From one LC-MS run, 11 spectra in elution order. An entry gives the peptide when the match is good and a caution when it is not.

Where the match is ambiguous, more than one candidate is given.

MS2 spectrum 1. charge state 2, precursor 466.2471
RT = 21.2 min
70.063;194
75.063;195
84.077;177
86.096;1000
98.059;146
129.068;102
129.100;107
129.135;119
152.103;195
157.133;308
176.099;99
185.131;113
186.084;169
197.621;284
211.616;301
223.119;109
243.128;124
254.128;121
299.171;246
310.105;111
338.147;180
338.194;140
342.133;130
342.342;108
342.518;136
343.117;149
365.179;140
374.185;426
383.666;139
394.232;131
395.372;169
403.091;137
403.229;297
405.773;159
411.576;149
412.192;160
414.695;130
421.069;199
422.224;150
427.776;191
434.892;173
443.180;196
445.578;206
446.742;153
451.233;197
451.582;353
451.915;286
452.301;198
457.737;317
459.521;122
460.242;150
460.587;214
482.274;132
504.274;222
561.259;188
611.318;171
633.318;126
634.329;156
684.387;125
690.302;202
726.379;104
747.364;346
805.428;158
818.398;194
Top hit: LANETLDR
Posterior probability: 98%
Modifications: none; Chemical formula: C38H66N12O15; Bond coverage: 5 of 7
Annotated peaks:
- y3, 403.229
- y4, 504.274
- y5, 633.318
- y6, 747.364
- y6^2+, 374.185
- y7, 818.398
- b3, 299.171
- y6-18^2+, 365.179
- a2, 157.133
- precursor-17^2+, 457.737
- imm L/I, 86.096

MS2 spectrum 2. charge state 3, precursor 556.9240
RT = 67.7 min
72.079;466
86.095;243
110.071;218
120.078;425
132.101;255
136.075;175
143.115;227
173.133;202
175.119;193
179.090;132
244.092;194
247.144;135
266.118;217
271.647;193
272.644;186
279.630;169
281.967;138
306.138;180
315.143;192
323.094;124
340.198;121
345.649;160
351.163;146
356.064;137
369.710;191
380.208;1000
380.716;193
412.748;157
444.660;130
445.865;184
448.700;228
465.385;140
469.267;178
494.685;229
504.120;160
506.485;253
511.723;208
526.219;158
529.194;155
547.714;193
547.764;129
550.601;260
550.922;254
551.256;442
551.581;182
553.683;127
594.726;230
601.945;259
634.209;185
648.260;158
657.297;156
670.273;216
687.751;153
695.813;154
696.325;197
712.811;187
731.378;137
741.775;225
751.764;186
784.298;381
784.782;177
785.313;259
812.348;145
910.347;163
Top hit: unassigned

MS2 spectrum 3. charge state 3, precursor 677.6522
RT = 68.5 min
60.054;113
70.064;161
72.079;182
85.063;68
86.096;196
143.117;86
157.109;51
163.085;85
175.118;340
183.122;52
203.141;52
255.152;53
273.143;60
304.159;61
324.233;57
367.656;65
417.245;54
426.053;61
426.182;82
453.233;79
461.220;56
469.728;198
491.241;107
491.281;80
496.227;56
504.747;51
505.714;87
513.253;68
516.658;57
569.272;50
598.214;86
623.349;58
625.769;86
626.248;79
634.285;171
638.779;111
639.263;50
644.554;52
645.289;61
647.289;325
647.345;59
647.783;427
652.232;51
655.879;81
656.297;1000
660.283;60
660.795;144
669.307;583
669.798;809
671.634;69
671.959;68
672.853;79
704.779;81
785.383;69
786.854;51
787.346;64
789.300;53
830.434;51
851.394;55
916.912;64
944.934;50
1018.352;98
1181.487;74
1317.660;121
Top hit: VVQMSALGADPEGDTAYIR, carrying a potassium ion in place of a proton (+37.956 Da) at an undetermined site
Posterior probability: 30%
Annotated peaks:
- y1, 175.118
- y5, 623.349
- y15^2+, 787.346
- y17^2+, 916.912
- y1-18, 157.109
- precursor-18^3+, 671.634
- precursor-17^3+, 671.959
- imm P, 70.064
- imm V, 72.079
- imm L/I, 86.096

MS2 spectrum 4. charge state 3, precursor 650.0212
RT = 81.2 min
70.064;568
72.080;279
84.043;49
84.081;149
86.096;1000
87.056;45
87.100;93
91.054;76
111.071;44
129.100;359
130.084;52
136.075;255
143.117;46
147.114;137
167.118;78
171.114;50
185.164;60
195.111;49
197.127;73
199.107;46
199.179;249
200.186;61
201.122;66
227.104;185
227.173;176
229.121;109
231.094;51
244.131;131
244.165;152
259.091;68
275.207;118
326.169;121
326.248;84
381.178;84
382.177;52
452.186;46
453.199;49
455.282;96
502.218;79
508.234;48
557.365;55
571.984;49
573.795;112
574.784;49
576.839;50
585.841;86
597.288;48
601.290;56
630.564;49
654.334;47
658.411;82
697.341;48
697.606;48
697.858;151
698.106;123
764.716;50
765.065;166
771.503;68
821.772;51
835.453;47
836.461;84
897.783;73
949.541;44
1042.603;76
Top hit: EEITAAYQN[Deamidated]GVLTVTLPK
Posterior probability: 40%
Close rivals: EEITAAYQNGVLTVTLPK picked at isotope +1 (35%)
The 1 Da shift has two readings: isotope or deamidation.
Annotated peaks (best match):
- y1, 147.114
- y2, 244.165
- y5, 557.365
- y6, 658.411
- y7, 771.503
- y10, 1042.603
- y11^2+, 585.841
- b2, 259.091
- y11-18^2+, 576.839
- y16-18^2+, 836.461
- b6-18, 597.288
- a2, 231.094
- TV internal, 201.122
- TAA internal, 244.131
- imm P, 70.064
- imm V, 72.080
- imm E-18, 84.043
- imm K-17, 84.081
- imm L/I, 86.096
- imm Y, 136.075
- imm L/I 13C, 87.100

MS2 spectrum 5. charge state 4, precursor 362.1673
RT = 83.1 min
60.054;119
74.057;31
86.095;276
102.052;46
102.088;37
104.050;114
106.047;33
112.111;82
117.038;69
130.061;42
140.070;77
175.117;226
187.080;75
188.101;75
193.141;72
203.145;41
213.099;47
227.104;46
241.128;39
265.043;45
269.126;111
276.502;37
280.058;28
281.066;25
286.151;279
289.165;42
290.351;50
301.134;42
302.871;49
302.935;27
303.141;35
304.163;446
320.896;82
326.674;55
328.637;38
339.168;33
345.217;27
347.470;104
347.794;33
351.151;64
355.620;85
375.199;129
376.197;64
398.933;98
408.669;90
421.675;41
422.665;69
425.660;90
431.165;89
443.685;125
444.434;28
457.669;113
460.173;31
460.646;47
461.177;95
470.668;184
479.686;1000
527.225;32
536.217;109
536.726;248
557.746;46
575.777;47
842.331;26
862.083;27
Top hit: unknown

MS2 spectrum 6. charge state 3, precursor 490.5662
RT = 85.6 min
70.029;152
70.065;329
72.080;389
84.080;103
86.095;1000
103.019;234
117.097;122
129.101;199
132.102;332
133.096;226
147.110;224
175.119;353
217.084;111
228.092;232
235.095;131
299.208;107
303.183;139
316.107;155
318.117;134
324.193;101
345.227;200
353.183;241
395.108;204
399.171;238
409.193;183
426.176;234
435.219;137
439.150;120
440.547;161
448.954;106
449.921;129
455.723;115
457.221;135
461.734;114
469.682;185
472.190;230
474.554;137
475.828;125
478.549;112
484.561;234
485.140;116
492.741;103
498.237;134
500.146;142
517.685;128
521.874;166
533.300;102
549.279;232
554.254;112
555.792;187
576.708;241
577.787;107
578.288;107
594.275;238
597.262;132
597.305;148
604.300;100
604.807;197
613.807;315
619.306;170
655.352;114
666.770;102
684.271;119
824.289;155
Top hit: DEAIEDLLSTGIR, carrying a calcium ion in place of two protons (+37.947 Da) at an undetermined site
Posterior probability: 40%
Annotated peaks:
- y1, 175.119
- y3, 345.227
- y5, 533.300
- y10^2+, 577.787
- b3, 316.107
- b7, 824.289
- y11-18^2+, 604.300
- y11-17^2+, 604.807
- a2, 217.084
- precursor-18^3+, 484.561
- imm L/I, 86.095
- y10^2+ 13C, 578.288

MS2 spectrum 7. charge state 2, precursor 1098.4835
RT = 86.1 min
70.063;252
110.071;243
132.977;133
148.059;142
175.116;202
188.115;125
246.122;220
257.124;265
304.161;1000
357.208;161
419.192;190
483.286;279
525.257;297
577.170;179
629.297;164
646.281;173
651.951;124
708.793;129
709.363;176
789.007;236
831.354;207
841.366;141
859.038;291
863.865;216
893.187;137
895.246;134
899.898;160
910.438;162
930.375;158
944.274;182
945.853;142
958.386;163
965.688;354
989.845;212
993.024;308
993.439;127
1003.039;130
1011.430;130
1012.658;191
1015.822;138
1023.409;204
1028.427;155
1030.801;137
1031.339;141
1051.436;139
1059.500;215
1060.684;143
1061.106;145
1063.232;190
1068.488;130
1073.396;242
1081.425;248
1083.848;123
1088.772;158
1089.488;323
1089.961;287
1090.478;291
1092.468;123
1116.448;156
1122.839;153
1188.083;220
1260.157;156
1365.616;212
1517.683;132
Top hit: IIQQC[Carbamidomethyl]VDLLEDWPEDER with a calcium ion in place of two protons (+37.947 Da) (unlocalised)
Posterior probability: 25%
Annotated peaks:
- y1, 175.116
- y2, 304.161
- y3, 419.192
- y6, 831.354
- b4, 483.286
- b11, 1365.616
- precursor-18^2+, 1089.488
- precursor-17^2+, 1089.961
- imm P, 70.063

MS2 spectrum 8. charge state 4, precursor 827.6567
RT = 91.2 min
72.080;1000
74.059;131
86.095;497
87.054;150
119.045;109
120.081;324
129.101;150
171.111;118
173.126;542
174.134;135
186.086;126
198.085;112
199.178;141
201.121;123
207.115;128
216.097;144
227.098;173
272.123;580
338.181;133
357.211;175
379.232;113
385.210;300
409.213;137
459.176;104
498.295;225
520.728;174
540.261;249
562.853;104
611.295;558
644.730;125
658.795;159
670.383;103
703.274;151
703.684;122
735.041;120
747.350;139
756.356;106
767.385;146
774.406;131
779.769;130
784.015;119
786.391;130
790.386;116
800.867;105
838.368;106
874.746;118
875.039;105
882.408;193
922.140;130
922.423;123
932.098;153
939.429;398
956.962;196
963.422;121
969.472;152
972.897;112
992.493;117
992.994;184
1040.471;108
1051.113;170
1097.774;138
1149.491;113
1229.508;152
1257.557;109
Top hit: N[Deamidated]GVILATGGLGQVYDHTTNAVANTGDGVAMAYR
Posterior probability: 90%
Modifications: deamidation on N1; Chemical formula: C141H223N41O49S; Bond coverage: 14 of 32
Annotated peaks:
- y2, 338.181
- y3, 409.213
- y4, 540.261
- y5, 611.295
- y7, 767.385
- y8, 882.408
- y9, 939.429
- y10, 1040.471
- b3, 272.123
- b4, 385.210
- b5, 498.295
- b7, 670.383
- b19^2+, 956.962
- b20^2+, 992.493
- y9-17, 922.423
- b16-17^2+, 790.386
- a4, 357.211
- GL internal, 171.111
- GQ internal, 186.086
- TN-18 internal, 198.085
- TN internal, 216.097
- imm V, 72.080
- imm T, 74.059
- imm L/I, 86.095
- imm N, 87.054
- b20^2+ 13C, 992.994

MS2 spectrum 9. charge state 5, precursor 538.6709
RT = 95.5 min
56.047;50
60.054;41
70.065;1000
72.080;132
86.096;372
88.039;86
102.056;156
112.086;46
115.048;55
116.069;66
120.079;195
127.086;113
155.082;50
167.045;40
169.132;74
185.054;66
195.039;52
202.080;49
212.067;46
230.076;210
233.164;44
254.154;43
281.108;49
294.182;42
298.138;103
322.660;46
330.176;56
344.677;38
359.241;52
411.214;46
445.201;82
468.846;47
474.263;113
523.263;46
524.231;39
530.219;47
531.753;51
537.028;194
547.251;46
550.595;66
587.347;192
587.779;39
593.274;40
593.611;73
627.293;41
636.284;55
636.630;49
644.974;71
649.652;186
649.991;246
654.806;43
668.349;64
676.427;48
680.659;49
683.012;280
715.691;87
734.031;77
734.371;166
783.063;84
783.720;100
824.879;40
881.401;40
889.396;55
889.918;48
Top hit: DNLFGPVGDRPITVEEEPVLDAIR plus a calcium ion in place of two protons (+37.947 Da), site not determined
Posterior probability: 40%
Annotated peaks:
- y3, 359.241
- y4, 474.263
- y5, 587.347
- y5^2+, 294.182
- y17^3+, 649.652
- y20^3+, 734.031
- y21^3+, 783.063
- b2, 230.076
- b5, 547.251
- b15^2+, 824.879
- b16^2+, 889.396
- b2-18, 212.067
- b5-17, 530.219
- a1, 88.039
- a2, 202.080
- GP-28 internal, 127.086
- GP internal, 155.082
- imm P, 70.065
- imm V, 72.080
- imm L/I, 86.096
- imm E, 102.056
- imm R-17, 112.086
- imm F, 120.079
- y17^3+ 13C, 649.991
- y20^3+ 13C, 734.371

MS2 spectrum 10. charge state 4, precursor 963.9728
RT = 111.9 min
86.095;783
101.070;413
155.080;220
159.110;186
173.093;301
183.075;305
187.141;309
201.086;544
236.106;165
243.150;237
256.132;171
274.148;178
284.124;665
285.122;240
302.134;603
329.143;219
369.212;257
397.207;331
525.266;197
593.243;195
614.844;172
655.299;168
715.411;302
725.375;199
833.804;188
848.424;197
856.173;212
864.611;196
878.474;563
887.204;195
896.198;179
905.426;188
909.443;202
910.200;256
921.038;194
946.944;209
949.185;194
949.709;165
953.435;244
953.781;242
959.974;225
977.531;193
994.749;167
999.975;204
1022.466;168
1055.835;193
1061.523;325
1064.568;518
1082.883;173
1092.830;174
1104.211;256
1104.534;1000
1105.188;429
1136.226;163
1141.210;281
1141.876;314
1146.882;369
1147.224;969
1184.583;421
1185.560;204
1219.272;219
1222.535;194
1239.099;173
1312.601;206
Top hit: EATLQEANALAHEQAPWIFLNQQFSVYGVNNAIK, carrying a calcium ion in place of two protons (+37.947 Da) at an undetermined site
Posterior probability: 40%
Annotated peaks:
- y7, 715.411
- y8, 878.474
- y9, 977.531
- y10, 1064.568
- y29^3+, 1104.211
- y30^3+, 1146.882
- y31^3+, 1184.583
- b2, 201.086
- b3, 302.134
- y13-18^2+, 725.375
- b2-18, 183.075
- b3-18, 284.124
- b4-18, 397.207
- b5-18, 525.266
- b6-17, 655.299
- b23-18^2+, 1312.601
- a2, 173.093
- QEA internal, 329.143
- imm L/I, 86.095
- imm Q, 101.070
- y30^3+ 13C, 1147.224

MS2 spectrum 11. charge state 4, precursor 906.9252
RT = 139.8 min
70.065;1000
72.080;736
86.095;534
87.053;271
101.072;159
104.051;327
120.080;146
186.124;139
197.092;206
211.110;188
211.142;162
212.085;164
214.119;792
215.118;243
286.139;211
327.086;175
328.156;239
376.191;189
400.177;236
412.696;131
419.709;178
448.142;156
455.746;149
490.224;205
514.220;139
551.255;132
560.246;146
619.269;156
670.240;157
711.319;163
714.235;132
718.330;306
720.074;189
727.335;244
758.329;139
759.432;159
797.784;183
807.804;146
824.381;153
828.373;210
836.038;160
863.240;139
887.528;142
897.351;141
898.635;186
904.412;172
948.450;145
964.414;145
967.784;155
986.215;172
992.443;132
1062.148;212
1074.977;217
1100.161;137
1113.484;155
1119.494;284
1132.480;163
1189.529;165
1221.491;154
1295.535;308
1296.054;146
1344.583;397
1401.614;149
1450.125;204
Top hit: VNNDGLNPIVFSEFATYLDVM[Oxidation]QQSWVENNDK plus a sodium ion in place of a proton (+21.982 Da), site not determined
Posterior probability: 40%
Annotated peaks:
- y4, 490.224
- y5, 619.269
- y6, 718.330
- y7, 904.412
- y9, 1119.494
- y9^2+, 560.246
- y18^2+, 1113.484
- y22^2+, 1344.583
- b2, 214.119
- b3, 328.156
- b7, 727.335
- b8, 824.381
- y9-18^2+, 551.255
- b2-17, 197.092
- a2, 186.124
- PI internal, 211.142
- DGL internal, 286.139
- NDGL internal, 400.177
- imm P, 70.065
- imm V, 72.080
- imm L/I, 86.095
- imm N, 87.053
- imm M, 104.051
- imm F, 120.080

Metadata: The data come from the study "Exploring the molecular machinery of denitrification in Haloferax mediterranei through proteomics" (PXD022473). Sample from Haloferax mediterranei ATCC 33500. Conditions of this sample: strain: R-4 (ATCC 33500); material: membrane fraction (detergent micelles); genotype: wild type; treatment: anaerobic with 50 mM nitrate (denitrifying); time: 6 days anaerobic incubation; medium: 20% salt water with 0.5% yeast extract; extract: Triton X-100 solubilised membrane proteins; method: reversed-phase peptide LC, positive ESI QTOF, Auto MS/MS. Proteins were digested with trypsin. Ion dissociation was performed by CID.